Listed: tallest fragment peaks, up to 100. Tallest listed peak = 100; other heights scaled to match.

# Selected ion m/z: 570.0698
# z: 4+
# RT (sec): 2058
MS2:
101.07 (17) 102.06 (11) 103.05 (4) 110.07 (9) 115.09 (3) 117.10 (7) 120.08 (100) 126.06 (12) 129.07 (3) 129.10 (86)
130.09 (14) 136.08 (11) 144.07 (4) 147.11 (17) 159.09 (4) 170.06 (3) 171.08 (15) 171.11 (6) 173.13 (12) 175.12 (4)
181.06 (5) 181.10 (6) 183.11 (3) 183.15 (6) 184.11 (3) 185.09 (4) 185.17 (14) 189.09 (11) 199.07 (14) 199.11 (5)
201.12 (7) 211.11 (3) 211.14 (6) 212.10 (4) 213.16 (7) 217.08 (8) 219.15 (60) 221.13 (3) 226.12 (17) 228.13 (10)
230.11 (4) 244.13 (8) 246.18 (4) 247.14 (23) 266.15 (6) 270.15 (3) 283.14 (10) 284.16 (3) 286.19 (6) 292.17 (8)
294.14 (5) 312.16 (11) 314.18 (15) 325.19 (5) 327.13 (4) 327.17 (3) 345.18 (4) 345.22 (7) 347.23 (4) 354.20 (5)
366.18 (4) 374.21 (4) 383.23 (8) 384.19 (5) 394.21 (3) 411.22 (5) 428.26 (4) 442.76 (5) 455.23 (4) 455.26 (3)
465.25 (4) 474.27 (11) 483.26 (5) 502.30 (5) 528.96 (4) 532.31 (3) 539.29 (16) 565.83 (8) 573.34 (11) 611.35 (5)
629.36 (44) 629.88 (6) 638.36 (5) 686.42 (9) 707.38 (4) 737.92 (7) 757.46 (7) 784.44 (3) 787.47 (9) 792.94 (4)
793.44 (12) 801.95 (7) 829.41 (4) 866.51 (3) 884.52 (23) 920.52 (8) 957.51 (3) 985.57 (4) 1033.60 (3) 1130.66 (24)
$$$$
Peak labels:
120.08: imm(F)
129.10: y1-H2O
629.36: y6
1130.66: y10
147.11: y1
101.07: imm(Q)
199.07: b2-H2O
130.09: y1-NH3
793.44: y14-NH3++
102.06: a1
136.08: imm(Y)
312.16: b3-H2O
189.09: a2
283.14: internal-PGQ
217.08: b2
920.52: y8
565.83: y10++
737.92: y13++
801.95: y14++
757.46: y7
629.88: y11++
502.30: internal-KPIY
411.22: b4-H2O
611.35: y6-H2O
483.26: internal-PGQTV
384.19: internal-PGQT
792.94: y14-H2O++
374.21: internal-PIY
246.18: y2
345.18: internal-TDK
347.23: y3
532.31: y5
327.17: internal-TDK-H2O
957.51: b17-NH3++
1033.60: y9
Assignment: ESLVFVQTDKPIYKPGQTVK
Chance of being right: 99%
Mods: none
Monoisotopic mass: 2276.2416 Da
Precursor mass error: +3.7 ppm
Bonds covered: 13 of 19
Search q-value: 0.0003
Protein: Alpha-2-macroglobulin (A2M, F6RI47)
Residues: 126-145
Neutral mass: 2276.250 Da
Residues whose order the peaks leave open: E1-S2, L3-V6, T8-D9, G16-Q17

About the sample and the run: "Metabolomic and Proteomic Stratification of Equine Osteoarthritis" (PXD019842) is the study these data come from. The material is from Equus caballus. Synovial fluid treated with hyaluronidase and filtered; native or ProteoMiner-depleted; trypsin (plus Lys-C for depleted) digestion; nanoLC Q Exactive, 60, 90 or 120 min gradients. Conditions of this sample: material: synovial fluid; extract: native (no depletion). Peptides were produced with trypsin as the protease. Which instrument? Q Exactive.